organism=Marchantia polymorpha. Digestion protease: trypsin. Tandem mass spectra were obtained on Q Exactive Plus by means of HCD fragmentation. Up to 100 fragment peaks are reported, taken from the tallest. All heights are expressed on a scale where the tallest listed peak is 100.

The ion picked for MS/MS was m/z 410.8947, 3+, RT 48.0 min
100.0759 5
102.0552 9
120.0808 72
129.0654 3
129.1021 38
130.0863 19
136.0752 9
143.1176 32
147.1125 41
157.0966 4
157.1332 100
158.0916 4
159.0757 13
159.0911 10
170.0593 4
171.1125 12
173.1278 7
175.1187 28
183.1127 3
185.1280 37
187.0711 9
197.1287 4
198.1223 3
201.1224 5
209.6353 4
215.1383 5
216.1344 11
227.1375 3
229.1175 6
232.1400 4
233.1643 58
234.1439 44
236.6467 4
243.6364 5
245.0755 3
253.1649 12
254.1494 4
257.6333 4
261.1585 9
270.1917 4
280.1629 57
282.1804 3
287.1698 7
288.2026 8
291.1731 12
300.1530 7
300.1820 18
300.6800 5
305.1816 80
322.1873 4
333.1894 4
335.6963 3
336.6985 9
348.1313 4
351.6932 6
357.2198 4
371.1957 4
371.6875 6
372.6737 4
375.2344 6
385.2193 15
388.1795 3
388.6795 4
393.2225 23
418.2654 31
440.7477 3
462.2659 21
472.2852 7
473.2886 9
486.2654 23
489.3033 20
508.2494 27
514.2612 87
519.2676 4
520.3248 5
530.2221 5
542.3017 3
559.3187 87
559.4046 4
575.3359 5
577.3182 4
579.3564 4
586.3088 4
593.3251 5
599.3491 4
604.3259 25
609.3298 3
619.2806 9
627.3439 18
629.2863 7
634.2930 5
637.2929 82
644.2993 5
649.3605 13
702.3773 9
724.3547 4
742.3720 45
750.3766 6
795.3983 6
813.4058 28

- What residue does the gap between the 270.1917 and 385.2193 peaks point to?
  The two peaks differ by 115.0276; this matches aspartate (D), residue mass 115.0269.

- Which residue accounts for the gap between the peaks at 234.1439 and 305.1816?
  The difference is 71.0377, which corresponds to alanine (A), residue mass 71.0371.

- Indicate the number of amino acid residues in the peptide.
  A total of 11 residues.

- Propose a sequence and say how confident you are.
  IRDELDAIASK (confident)

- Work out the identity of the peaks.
  m/z 147.1125: y1
m/z 234.1439: y2
m/z 305.1816: y3
m/z 418.2654: y4
m/z 209.6353: y4^2+
m/z 489.3033: y5
m/z 604.3259: y6
m/z 270.1917: b2
m/z 385.2193: b3
m/z 514.2612: b4
m/z 257.6333: b4^2+
m/z 627.3439: b5
m/z 742.3720: b6
m/z 371.6875: b6^2+
m/z 813.4058: b7
m/z 129.1021: y1-H2O
m/z 130.0863: y1-NH3
m/z 216.1344: y2-H2O
m/z 287.1698: y3-H2O
m/z 201.1224: y4-NH3^2+
m/z 253.1649: b2-NH3
m/z 609.3298: b5-H2O
m/z 724.3547: b6-H2O
m/z 795.3983: b7-H2O
m/z 357.2198: a3
m/z 486.2654: a4
m/z 599.3491: a5
m/z 300.1530: LDA internal
m/z 102.0552: imm(E)